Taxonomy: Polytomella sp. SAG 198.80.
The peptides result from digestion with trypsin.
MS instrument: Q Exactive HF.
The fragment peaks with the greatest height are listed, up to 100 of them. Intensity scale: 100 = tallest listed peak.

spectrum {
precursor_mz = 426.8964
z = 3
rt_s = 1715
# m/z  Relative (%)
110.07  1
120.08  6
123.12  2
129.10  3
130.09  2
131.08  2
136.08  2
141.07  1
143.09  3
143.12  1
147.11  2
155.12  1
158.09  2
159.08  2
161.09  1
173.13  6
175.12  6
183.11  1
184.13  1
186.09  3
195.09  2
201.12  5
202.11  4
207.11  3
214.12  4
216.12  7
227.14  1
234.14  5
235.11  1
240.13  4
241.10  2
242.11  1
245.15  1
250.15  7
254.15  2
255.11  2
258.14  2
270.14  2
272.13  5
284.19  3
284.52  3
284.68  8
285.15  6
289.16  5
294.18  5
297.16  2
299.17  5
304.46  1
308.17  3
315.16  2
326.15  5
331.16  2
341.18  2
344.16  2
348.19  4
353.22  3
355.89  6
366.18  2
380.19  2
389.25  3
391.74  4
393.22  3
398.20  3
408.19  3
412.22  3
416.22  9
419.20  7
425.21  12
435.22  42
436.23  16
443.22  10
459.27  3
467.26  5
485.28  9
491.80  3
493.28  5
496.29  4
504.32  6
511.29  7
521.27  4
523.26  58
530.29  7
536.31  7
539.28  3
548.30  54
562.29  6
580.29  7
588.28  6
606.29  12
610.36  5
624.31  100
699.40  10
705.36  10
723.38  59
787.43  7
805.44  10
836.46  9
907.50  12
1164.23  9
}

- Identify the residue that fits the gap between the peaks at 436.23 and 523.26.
  The gap amounts to 87.03; the matching residue is serine (S) at residue mass 87.03.

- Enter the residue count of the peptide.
  Number of residues: 12.

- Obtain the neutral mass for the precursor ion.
  The expression (m/z − 1.00728) × 3 evaluates to 1277.667 Da.

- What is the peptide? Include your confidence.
  GTVNAIVTSFNR
Probability: 99%

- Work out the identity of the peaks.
  120.08 (imm. F), 131.08 (a2), 141.07 (b2-H2O), 158.09 (y1-NH3), 159.08 (b2), 173.13 (int. TV-CO), 175.12 (y1), 183.11 (int. TV-H2O), 186.09 (int. NA), 201.12 (int. TV), 207.11 (int. SF-CO), 214.12 (int. VN), 235.11 (int. SF), 240.13 (b3-H2O), 258.14 (b3), 272.13 (y2-NH3), 285.15 (int. VNA), 289.16 (y2), 297.16 (int. TVN-H2O), 299.17 (int. NAI), 315.16 (int. TVN), 419.20 (y3-NH3), 425.21 (b5-H2O), 435.22 (int. VTSF), 436.23 (y3), 443.22 (b5), 523.26 (y4), 539.28 (b6-NH3), 606.29 (y5-H2O), 624.31 (y5), 705.36 (y6-H2O), 723.38 (y6), 836.46 (y7), 907.50 (y8)

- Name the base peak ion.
  m/z: 624.31 | Ion: y5 | Description: the last 5 residues (TSFNR), charge 1+

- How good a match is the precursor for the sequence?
  Computed m/z 426.8982, giving -4.2 ppm error.

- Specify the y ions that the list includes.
  y1, y2, y3, y4, y5, y6, y7 and y8.

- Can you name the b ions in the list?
  b2, b3 and b5.